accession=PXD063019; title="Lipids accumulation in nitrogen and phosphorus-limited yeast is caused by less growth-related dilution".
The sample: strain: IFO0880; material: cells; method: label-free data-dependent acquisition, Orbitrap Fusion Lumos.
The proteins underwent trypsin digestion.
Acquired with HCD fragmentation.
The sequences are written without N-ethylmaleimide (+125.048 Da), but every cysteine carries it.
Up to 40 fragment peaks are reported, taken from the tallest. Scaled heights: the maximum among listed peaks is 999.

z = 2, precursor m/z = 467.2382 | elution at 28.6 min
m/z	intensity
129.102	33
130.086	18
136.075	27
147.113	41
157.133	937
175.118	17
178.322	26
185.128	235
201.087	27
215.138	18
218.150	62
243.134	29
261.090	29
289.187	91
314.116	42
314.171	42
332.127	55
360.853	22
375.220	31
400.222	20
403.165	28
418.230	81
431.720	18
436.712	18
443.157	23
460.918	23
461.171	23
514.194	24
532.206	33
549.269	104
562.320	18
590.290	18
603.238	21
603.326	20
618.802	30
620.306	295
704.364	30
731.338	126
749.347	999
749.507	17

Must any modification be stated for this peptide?
No.

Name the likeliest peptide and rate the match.
AIEAMEAAK (prob. 0.90); else ALEAMEAAK (prob. 0.05)
I/L variants: identical fragment masses.

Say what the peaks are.
147.113 -> y1 | 218.150 -> y2 | 289.187 -> y3 | 418.230 -> y4 | 549.269 -> y5 | 620.306 -> y6 | 749.347 -> y7 | 431.720 -> y8 2+ | 185.128 -> b2 | 314.171 -> b3 | 129.102 -> y1-H2O | 130.086 -> y1-NH3 | 400.222 -> y4-H2O | 731.338 -> y7-H2O | 157.133 -> a2 | 201.087 -> int. EA | 215.138 -> int. IE-CO | 243.134 -> int. IE | 261.090 -> int. ME | 314.116 -> int. EAM-H2O | 332.127 -> int. EAM | 403.165 -> int. AMEA | 461.171 -> int. EAME

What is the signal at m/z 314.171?
m/z 314.171 is due to b3, that is, the first 3 residues (AIE), charge 1+.

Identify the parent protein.
Exonuclease V-a 5' deoxyribonuclease-domain containing protein (AAT19DRAFT_10702, A0A2S9ZZI5, Rhodotorula toruloides), residues 724 to 732 (shared; other genes: 2).

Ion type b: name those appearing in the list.
b2 and b3.